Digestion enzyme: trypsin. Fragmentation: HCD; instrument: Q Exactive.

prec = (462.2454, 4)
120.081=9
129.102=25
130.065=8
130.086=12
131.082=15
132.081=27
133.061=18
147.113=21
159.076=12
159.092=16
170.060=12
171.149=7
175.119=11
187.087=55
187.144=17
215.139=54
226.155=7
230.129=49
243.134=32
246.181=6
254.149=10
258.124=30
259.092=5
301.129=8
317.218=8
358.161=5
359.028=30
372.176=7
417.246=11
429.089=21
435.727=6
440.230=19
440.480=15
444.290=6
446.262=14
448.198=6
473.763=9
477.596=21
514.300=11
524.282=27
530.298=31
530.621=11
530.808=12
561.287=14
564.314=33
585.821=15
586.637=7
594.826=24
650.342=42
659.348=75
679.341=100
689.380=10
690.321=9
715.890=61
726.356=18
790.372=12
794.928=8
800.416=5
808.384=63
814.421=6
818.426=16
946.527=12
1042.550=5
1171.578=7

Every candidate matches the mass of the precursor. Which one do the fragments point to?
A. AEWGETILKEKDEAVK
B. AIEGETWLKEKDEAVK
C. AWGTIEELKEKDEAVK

Option C.

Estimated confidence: 0.99
Peak identities:
m/z 147.113: y(1)
m/z 246.181: y(2)
m/z 317.218: y(3)
m/z 446.262: y(4)
m/z 561.287: y(5)
m/z 689.380: y(6)
m/z 818.426: y(7)
m/z 946.527: y(8)
m/z 473.763: y(8)^2
m/z 594.826: y(10)^2
m/z 659.348: y(11)^2
m/z 715.890: y(12)^2
m/z 477.596: y(12)^3
m/z 794.928: y(14)^2
m/z 258.124: b(2)
m/z 129.102: y(1)-H2O
m/z 130.086: y(1)-NH3
m/z 800.416: y(7)-H2O
m/z 585.821: y(10)-H2O^2
m/z 650.342: y(11)-H2O^2
m/z 230.129: a(2)
m/z 372.176: internal IEE
m/z 159.092: imm W
Likely co-fragmented peptide: IEDFLER (2+, m/z 461.24): y(1) 175.119, b(2) 243.134, b(3) 358.161, y(3) 417.246, y(4) 564.314, y(5) 679.341, y(6) 808.384